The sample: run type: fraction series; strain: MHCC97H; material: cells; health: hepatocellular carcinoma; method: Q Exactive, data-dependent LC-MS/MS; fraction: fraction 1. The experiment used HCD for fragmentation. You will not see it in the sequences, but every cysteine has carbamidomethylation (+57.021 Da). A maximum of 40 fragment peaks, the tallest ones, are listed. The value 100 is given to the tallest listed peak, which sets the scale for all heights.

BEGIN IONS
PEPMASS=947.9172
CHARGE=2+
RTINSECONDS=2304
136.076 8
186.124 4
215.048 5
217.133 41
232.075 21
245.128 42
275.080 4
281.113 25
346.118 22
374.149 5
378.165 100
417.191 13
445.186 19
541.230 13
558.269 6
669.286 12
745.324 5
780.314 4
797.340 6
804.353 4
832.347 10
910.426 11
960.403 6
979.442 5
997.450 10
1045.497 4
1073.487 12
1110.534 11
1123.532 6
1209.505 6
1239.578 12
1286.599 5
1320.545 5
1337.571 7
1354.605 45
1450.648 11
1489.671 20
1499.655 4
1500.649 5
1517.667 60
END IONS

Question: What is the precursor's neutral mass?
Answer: 1893.820 Da, calculated as (m/z − 1.00728) × 2.

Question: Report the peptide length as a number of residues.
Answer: The peptide has 16 residues.

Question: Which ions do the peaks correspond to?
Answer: y2 (281.113); y3 (378.165); y4 (541.230); y10 (1209.505); y11 (1337.571); y11^2 (669.286); y12 (1450.648); b2 (232.075); b3 (346.118); b4 (445.186); b5 (558.269); b9 (997.450); b10 (1110.534); b11 (1239.578); b12 (1354.605); b13 (1517.667); y11-NH3 (1320.545); b9-H2O (979.442); b13-H2O (1499.655); b13-NH3 (1500.649); a4 (417.191); a13 (1489.671); int PF-CO (217.133); int PF (245.128); int CN (275.080); int CNV (374.149); imm. Y (136.076)

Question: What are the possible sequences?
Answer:
1. ACNVLQSSHLEDYPFN(deam) (very high, 99%)